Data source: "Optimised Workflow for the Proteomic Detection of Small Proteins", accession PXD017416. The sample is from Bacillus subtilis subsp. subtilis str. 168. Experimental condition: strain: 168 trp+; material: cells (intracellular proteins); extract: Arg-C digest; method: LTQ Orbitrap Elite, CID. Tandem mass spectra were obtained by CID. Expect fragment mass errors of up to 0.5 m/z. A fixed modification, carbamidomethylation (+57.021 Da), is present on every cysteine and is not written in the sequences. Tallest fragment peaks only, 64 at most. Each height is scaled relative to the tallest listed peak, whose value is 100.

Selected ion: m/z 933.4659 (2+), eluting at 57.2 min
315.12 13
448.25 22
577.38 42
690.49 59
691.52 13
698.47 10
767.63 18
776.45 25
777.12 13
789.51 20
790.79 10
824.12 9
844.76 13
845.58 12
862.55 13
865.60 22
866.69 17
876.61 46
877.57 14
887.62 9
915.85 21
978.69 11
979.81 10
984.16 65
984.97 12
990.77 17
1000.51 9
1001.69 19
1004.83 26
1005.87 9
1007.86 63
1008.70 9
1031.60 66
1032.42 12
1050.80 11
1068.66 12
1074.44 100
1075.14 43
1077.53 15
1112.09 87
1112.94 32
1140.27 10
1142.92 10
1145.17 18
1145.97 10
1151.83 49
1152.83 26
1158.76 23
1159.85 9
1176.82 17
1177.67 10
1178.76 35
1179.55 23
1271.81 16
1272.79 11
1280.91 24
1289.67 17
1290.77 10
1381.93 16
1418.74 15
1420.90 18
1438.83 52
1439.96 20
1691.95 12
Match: SNILGTEFQSVLQ[Deamidated]CIR (confidence 99%)
Molecular formula: C80H132N22O27S
Monoisotopic mass: 1864.9353 Da
Error: -9.7 ppm
Explained intensity: 39%
Bond coverage: 11 of 15
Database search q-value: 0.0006
Source protein: Lactate utilization protein B (lutB, O07021)
Taxon: Bacillus subtilis
Fragment annotation: y3 = 448.25, y4 = 577.38, y5 = 690.49, y6 = 789.51, y7 = 876.61, y9 = 1151.83, y11 = 1381.93, y12 = 1438.83, y13++ = 776.45, b8 = 862.55, b10 = 1077.53, b11 = 1176.82, b12 = 1289.67, b13 = 1418.74, b15 = 1691.95, y13-H2O++ = 767.63, b7-NH3 = 698.47, b11-H2O = 1158.76, b12-H2O = 1271.81, y5 13C = 691.52, y7 13C = 877.57, y9 13C = 1152.83, b11-H2O 13C = 1159.85, b11 13C = 1177.67, b12 13C = 1290.77, y12 13C = 1439.96